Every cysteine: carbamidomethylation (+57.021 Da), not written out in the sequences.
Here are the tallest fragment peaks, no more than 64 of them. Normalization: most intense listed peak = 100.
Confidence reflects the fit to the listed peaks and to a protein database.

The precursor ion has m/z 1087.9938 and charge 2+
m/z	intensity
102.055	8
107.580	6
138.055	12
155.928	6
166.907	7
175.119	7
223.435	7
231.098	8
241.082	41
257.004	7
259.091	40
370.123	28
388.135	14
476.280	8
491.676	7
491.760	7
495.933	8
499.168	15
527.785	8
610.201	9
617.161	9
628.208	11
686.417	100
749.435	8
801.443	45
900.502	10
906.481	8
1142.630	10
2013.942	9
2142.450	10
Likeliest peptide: EEEEEEEEELVDPLTTVR
Conf.: highly likely, 90%
Competing matches: n/a
Modified residues: none
Chemical formula: C90H143N21O41
Monoisotopic mass: 2173.9750 Da
Precursor mass error: -0.9 ppm
Share of listed intensity explained: 73%
Residues the ladder does not order: E9-L10, P13-L14, T15-V17
Peak annotations:
102.055	8	a1
107.580	6	?
138.055	12	?
155.928	6	?
166.907	7	?
175.119	7	y1
223.435	7	?
231.098	8	a2
241.082	41	b2-H2O
257.004	7	?
259.091	40	b2
370.123	28	b3-H2O
388.135	14	b3
476.280	8	y4
491.676	7	?
491.760	7	?
495.933	8	?
499.168	15	b4-H2O
527.785	8	?
610.201	9	?
617.161	9	?
628.208	11	b5-H2O
686.417	100	y6
749.435	8	?
801.443	45	y7
900.502	10	y8
906.481	8	?
1142.630	10	y10
2013.942	9	?
2142.450	10	?

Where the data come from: The sample derives from Homo sapiens. Sample conditions: run type: fraction series; material: post-mortem brain tissue; clinical group: dementia; fraction: ERLIC fraction 21. Fragmentation technique: HCD.